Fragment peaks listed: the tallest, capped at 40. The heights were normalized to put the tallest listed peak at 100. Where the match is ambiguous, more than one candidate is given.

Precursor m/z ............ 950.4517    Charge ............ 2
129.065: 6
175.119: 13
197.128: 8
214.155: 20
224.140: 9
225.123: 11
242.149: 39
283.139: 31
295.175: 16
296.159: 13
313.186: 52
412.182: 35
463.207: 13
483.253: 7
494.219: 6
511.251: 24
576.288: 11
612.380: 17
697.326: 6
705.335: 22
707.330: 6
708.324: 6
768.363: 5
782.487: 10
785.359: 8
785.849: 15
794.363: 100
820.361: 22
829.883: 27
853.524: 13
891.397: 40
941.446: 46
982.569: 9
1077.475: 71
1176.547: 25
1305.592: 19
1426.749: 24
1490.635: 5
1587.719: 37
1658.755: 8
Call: QLAPGQEVWADELC(+57.02)QR
How sure: almost certain
Formula: C81H126N24O27S
Theoretical neutral mass: 1898.8945 Da
Precursor error: -3.0 ppm
Bonds covered: 11 of 15
Fragment annotation:
y1 175.12
y3 463.21
y4 576.29
y5 705.34
y6 820.36
y7 891.40
y8 1077.48
y9 1176.55
y10 1305.59
y13 1587.72
y13(2+) 794.36
y14 1658.76
y14(2+) 829.88
b2 242.15
b3 313.19
y11-18(2+) 708.32
y13-18(2+) 785.36
y13-17(2+) 785.85
b2-18 224.14
b2-17 225.12
b3-18 295.18
b3-17 296.16
b7-17 707.33
a2 214.16
parent-18(2+) 941.45
internal PGQ 283.14
internal PGQE 412.18
internal PGQEV 511.25
internal PGQEVW 697.33

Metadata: The material is from Homo sapiens. The fragmentation method was HCD.